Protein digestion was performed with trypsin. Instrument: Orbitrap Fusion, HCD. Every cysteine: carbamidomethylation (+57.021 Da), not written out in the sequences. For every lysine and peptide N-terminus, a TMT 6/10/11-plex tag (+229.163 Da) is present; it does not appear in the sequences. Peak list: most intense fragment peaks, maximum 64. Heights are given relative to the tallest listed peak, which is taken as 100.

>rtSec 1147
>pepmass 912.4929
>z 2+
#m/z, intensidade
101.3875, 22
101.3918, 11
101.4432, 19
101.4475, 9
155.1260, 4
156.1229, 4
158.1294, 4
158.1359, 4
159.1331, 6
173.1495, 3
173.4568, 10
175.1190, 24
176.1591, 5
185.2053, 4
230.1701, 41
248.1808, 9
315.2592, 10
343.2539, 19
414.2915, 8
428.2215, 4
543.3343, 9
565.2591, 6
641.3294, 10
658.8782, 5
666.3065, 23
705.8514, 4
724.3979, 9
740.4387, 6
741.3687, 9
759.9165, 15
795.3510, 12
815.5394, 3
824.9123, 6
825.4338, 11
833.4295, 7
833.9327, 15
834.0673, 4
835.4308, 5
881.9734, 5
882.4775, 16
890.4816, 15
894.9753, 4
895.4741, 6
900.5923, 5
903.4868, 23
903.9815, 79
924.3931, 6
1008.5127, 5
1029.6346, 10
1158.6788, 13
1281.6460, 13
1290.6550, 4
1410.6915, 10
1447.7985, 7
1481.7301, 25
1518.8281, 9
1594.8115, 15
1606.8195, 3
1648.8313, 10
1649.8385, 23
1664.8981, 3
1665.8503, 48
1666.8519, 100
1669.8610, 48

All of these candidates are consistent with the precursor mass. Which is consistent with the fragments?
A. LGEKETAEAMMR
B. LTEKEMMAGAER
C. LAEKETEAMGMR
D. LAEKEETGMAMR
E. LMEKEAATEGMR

The answer is D. Matches among the b and y ions: 9 for A, 6 for B, 19 for C, 23 for D and 8 for E.

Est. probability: 99%
Peak identities: 175.1190 y1, 230.1701 tag ion, 315.2592 a1, 343.2539 b1, 414.2915 b2, 543.3343 b3, 565.2591 y5, 641.3294 y9 2+, 658.8782 b8 2+, 666.3065 y6, 705.8514 y10 2+, 724.3979 b9 2+, 741.3687 y11 2+, 759.9165 b10 2+, 795.3510 y7, 825.4338 b11 2+, 900.5923 b4, 903.4868 precursor-H2O 2+, 903.9815 precursor-NH3 2+, 924.3931 y8, 1029.6346 b5, 1158.6788 b6, 1281.6460 y9, 1410.6915 y10, 1447.7985 b9, 1481.7301 y11, 1518.8281 b10